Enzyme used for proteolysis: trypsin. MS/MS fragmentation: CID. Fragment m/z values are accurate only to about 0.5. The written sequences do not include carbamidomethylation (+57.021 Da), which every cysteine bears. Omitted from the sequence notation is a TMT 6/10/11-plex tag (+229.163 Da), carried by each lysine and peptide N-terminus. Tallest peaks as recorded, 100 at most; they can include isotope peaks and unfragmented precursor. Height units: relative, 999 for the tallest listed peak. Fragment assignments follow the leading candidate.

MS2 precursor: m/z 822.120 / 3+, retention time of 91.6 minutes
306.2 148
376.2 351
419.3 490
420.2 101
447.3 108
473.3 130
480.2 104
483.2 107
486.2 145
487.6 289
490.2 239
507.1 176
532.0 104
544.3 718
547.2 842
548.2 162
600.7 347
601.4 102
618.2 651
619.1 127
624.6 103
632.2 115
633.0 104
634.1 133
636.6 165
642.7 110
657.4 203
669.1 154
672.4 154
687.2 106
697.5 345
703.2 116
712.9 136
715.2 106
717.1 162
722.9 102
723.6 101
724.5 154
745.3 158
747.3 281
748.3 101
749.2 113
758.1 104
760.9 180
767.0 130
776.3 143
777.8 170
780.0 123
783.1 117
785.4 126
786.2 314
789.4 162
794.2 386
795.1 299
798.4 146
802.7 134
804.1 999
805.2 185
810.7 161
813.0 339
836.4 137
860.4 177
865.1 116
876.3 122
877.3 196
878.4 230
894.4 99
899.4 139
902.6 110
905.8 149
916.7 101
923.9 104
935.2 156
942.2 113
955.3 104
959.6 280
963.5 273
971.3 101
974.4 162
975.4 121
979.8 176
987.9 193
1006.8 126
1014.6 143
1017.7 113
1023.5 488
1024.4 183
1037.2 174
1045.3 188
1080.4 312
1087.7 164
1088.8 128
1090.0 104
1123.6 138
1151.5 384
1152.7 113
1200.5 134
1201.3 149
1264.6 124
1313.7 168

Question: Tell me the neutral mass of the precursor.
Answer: That works out to 2463.338 Da: (m/z − 1.00728) × 3.

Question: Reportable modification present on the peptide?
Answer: No, nothing to report.

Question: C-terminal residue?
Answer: Arginine, R.

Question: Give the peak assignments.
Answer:
  306.2 y2 +MR
  419.3 y3 +L
  490.2 y4 +A
  547.2 y5 +G
  618.2 y6 +A
  877.3 y8 +CV
  1151.5 y10 +NC
  1264.6 y11 +L
  747.3 b5
  544.3 b9^2
  600.7 b10^2 +L
  1313.7 b11 +L
  657.4 b11^2
  794.2 b13^2 +NC
  923.9 b15^2 +CV
  959.6 b16^2 +A
  987.9 b17^2 +G
  1023.5 b18^2 +A
  1080.4 b19^2 +L
  860.4 b6 or y8-17
  420.2 y3 isotope
  548.2 y5 isotope
  619.1 y6 isotope
  748.3 b5 isotope
  1152.7 y10 isotope

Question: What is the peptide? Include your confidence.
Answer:
1. GSFLILGGLLLNCCVAGALMR | 0.99

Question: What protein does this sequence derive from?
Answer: Monocarboxylate transporter 1 (SLC16A1, P53985), residues 176 to 196.

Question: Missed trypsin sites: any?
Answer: Missed cleavages: none.

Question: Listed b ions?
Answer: b5, b9, b10, b11, b13, b15, b16, b17, b18 and b19.

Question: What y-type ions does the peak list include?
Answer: y2, y3, y4, y5, y6, y8, y10 and y11.